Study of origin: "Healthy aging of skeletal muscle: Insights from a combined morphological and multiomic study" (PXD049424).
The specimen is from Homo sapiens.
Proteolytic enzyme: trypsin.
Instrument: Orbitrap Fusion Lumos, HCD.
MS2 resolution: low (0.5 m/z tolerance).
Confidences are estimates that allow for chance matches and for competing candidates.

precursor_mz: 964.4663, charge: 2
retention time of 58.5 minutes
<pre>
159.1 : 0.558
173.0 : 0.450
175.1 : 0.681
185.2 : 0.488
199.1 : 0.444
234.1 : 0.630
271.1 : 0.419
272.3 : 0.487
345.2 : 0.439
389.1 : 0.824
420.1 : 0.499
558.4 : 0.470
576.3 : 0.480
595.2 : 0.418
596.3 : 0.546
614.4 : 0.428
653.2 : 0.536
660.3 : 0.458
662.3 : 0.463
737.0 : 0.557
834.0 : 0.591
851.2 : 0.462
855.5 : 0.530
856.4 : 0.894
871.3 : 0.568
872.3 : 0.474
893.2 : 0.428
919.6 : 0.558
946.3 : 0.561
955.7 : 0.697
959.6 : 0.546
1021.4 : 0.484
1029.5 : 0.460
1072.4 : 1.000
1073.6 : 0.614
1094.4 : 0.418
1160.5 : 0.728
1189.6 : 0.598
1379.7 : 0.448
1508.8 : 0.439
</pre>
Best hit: [+27.9949]-LEADVSGRPPPTMEWSK, outside chance, 35%; else another sequence or form, favoured, 65%
Precursor neutral mass: 1926.918 Da
Fragment annotation:
* 234.1 = y2 +SK
* 420.1 = y3 +W
* 1072.4 = y9
* 271.1 = b2 +[+27.9949]-LE
* 856.4 = b8
* 1379.7 = b13
* 1508.8 = b14 +E
* 955.7 = precursor-H2O 2+
* 159.1 = imm(W)
* 1073.6 = y9 13C